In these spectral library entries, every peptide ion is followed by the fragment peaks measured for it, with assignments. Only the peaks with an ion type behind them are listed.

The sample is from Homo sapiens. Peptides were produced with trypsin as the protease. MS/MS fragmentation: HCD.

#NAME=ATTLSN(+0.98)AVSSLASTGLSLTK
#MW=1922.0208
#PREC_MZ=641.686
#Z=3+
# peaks
129.103   14 = y1-H2O; 130.087   11 = y1-NH3; 145.098   15 = a2; 147.114   16 = y1; 155.083   9 = b2-H2O
159.078   14 = internal AS; 173.094   16 = b2; 173.130   18 = internal LS-CO; 187.145   27 = internal TL-CO; 201.125   15 = internal LS
215.141   12 = internal TL; 230.152   11 = y2-H2O; 248.162   37 = y2; 256.131   59 = b3-H2O; 258.147   10 = internal AVS
274.105   10 = internal SN(+0.98)A; 302.173   10 = internal TLS; 345.179   8 = internal AVSS; 351.212   8 = y7-H2O++; 359.194   11 = internal SSLA
361.247   19 = y3; 369.216   16 = b4-H2O; 373.175   11 = internal SN(+0.98)AV; 448.280   54 = y4; 561.366   21 = y5
618.387   95 = y6; 660.326   14 = b7; 701.428   9 = y7-H2O; 719.435   48 = y7; 741.385   12 = b8-H2O
759.392   8 = b8; 788.458   11 = y8-H2O; 806.468   100 = y8; 859.496   21 = y9-H2O; 877.505   82 = y9
915.449   11 = b10-H2O; 990.592   10 = y10; 1077.628   8 = y11; 1164.658   13 = y12
Confidence: 0.99

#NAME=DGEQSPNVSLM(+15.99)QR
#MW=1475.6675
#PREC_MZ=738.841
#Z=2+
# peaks
101.071   11 = imm. Q; 102.055   12 = imm. E; 258.110   10 = internal EQ; 274.103   7 = a3; 284.090   6 = b3-H2O
302.098   33 = b3; 430.161   16 = b4; 450.211   6 = y3; 480.754   20 = y8++; 499.185   13 = b5-H2O
517.197   20 = b5; 524.274   12 = y9++; 563.303   6 = y4; 586.338   14 = y5-CH4SO; 650.326   32 = y5
749.411   11 = y6; 863.464   12 = y7; 960.490   100 = y8; 1047.521   50 = y9
Confidence: 0.99

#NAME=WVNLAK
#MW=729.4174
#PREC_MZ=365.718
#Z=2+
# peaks
129.103   71 = y1-H2O; 130.087   51 = y1-NH3; 147.114   71 = y1; 159.093   100 = imm. W; 200.141   32 = y2-H2O
201.126   7 = y2-NH3; 218.152   69 = y2; 258.162   47 = a2; 286.158   8 = b2; 299.174   29 = internal NLA
327.205   48 = internal VNL; 331.237   36 = y3; 357.203   6 = p-NH3++; 383.175   33 = b3-NH3; 428.253   19 = y4-NH3
445.280   52 = y4; 496.261   22 = b4-NH3; 544.350   92 = y5
Confidence: 0.99